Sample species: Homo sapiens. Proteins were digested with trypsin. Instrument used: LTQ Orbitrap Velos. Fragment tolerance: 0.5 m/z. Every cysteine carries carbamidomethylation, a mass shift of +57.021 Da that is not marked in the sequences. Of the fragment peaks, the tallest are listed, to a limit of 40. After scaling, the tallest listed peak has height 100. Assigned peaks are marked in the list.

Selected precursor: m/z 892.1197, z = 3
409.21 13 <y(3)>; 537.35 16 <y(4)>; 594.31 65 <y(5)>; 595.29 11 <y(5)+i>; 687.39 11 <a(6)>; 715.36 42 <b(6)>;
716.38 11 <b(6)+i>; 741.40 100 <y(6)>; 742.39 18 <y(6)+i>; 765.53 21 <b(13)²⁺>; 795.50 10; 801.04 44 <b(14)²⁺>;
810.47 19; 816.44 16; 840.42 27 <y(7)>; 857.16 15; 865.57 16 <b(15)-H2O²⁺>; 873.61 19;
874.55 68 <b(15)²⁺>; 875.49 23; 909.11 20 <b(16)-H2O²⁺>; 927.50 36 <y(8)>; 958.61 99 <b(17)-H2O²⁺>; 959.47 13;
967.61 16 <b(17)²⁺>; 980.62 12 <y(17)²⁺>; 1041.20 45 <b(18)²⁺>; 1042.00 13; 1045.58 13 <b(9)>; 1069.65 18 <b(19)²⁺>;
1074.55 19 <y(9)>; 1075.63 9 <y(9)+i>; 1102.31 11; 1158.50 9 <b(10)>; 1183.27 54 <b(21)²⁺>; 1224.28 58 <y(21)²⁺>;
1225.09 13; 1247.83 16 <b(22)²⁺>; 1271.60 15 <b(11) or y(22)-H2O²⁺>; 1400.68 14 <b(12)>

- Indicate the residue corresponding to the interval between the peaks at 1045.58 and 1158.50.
  The distance between the peaks is 112.92, which fits the residue mass of leucine or isoleucine (L/I), 113.08.

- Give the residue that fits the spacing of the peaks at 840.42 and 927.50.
  They sit 87.08 apart, and that matches serine (S) (residue mass 87.03).

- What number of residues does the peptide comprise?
  A total of 23 residues.

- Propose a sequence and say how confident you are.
  NLPQYVSNELLEEAFSVFGQVER[Label:13C(6)]
Estimated probability: 99%
Lower-ranked matches: nothing close

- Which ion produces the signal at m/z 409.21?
  For m/z 409.21, the assignment is y(3): the last 3 residues (VER), charge 1+.

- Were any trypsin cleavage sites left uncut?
  Count: 0.

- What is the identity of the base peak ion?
  Peak m/z 741.40 -> y(6): the last 6 residues (FGQVER), charge 1+.

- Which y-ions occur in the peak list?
  y3, y4, y5, y6, y7, y8, y9, y17 and y21.